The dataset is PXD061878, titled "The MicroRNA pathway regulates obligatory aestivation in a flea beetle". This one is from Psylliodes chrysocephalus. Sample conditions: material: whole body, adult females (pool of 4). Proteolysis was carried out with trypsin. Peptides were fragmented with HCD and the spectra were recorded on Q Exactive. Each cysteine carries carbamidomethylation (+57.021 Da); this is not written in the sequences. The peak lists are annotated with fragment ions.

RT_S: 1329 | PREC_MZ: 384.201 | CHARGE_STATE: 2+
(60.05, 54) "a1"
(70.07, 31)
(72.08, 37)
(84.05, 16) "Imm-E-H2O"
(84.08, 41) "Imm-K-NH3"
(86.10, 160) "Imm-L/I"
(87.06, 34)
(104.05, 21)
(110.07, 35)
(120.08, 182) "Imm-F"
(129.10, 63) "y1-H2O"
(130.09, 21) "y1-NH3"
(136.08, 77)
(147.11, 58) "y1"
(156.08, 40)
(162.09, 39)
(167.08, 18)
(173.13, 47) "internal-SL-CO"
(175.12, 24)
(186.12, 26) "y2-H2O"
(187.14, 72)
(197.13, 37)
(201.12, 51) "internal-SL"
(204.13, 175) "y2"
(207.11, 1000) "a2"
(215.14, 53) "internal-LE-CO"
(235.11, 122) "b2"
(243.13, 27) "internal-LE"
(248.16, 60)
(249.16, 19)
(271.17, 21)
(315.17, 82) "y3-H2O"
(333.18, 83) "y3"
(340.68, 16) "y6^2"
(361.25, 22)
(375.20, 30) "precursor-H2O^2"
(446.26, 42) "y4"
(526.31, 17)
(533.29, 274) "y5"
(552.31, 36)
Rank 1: SFSLEGK
Estimated confidence: 0.99
Molecular formula: C34H54N8O12 | Calculated monoisotopic mass: 766.3861 Da | Intensity explained: 80% | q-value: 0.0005 | Protein: Peptidase A1 domain-containing protein (PSYICH_LOCUS2317, A0A9P0CCU8) | Position in protein: 321-327 | Organism: Psylliodes chrysocephalus